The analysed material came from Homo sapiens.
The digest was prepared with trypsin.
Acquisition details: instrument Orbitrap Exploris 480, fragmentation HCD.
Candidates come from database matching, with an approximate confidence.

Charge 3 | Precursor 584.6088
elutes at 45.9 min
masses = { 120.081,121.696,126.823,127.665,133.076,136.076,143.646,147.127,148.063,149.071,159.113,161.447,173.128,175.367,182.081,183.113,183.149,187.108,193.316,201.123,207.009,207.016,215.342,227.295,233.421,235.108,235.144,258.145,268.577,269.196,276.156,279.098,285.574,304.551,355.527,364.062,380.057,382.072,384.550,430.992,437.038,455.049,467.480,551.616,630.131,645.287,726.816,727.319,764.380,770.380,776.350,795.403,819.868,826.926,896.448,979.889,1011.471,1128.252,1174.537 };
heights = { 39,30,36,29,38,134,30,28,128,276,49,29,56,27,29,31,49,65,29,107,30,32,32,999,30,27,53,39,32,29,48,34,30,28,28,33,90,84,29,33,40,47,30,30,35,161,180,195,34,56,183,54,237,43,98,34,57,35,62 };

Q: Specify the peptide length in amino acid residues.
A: Number of residues: 14.

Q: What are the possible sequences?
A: ISVYDYDTFTRDEK
How sure: 0.99
Other candidates: n/a

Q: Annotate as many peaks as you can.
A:
819.868,y13++
727.319,y11++ isotope
776.350,y12++
726.816,y11++
645.287,y10++
136.076,Y immonium
201.123,b2+
896.448,y7+
1174.537,y9+
1011.471,y8+
173.128,a2+
795.403,y6+
276.156,y2+
258.145,y2-H2O+
120.081,F immonium
183.113,b2-H2O+

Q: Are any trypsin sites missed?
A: Missed sites: 1, after R11.

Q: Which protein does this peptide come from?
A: Myoferlin (MYOF, Q9NZM1), residues 1620 to 1633.